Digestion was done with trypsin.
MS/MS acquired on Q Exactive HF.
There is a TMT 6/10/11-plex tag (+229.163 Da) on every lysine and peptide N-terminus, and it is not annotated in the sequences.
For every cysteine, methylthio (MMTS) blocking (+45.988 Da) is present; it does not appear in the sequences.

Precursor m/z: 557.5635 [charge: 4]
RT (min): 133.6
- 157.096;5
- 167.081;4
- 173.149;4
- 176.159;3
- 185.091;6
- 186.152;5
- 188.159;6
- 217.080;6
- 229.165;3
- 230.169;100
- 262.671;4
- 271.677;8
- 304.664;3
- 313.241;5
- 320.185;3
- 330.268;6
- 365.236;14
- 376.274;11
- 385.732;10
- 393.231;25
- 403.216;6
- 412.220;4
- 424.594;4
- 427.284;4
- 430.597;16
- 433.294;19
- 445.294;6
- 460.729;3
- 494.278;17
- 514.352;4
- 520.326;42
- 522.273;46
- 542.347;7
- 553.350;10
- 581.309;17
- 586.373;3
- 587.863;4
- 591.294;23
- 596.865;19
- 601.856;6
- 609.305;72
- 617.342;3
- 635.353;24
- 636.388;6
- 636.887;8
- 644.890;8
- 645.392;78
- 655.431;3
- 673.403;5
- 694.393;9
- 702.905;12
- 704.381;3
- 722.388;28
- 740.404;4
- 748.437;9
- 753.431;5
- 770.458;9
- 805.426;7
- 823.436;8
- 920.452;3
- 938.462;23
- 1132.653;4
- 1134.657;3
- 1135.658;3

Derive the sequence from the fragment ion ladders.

Precursor record: m/z 557.5635 | charge 4+ | neutral mass 2226.225 Da.

y-ion series, C-terminus onward, starting at 19.018 (water plus a proton):
y1 376.274: +357.256 = K(+229.16)
y2 433.294: +57.020 = G
y3 520.326: +87.032 = S
y4 635.353: +115.027 = D
y5 748.437: +113.084 = L/I
How far from the last y ion to MH+? 1478.80 = an unassigned stretch

b ions in order from the N-terminus, measured from a proton (1.007):
b1 393.231: +392.224 = Y with the terminal +229.16
b2 522.273: +129.042 = E
b3 609.305: +87.032 = S
b4 722.388: +113.083 = L/I
b5 823.436: +101.048 = T
b6 938.462: +115.026 = D

b 938.462 plus y 748.437 differs from the neutral mass plus two protons by 541.34 = an unassigned stretch

So far the sequence reads YESLTD[541.34 Da]LDSGK, with masses in place of the unread parts. L = Leu or Ile.

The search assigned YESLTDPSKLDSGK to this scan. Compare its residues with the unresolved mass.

541.34 = PSK[TMT6plex] (calculated 541.343)
The whole peptide comes to 2226.235 Da, against 2226.225 measured.

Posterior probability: 99%
Identified fragments:
mz,ion
230.169,tag ion
645.392,y(8) 2+
609.305,b(3)
522.273,b(2)
520.326,y(3)
722.388,b(4)
393.231,b(1)
635.353,y(4)
938.462,b(6)
591.294,b(3)-H2O
596.865,y(7) 2+
433.294,y(2)
581.309,a(3)
494.278,a(2)
430.597,y(8) 3+
365.236,a(1)
702.905,y(9) 2+
376.274,y(1)
553.350,y(6) 2+
694.393,y(9)-NH3 2+
770.458,int PSKLD
748.437,y(5)
823.436,b(5)
636.887,y(8)-H2O 2+ isotope
805.426,b(5)-H2O
542.347,int PSK
636.388,y(8)-H2O 2+
445.294,int SK
185.091,int PS
217.080,int ES
157.096,int PS-CO
673.403,int SKLD
753.431,y(10) 2+
740.404,b(9) 2+
587.863,y(7)-H2O 2+
167.081,int PS-H2O
427.284,int SK-H2O
617.342,y(4)-H2O
704.381,b(4)-H2O
920.452,b(6)-H2O
586.373,int KLD
655.431,int PSKL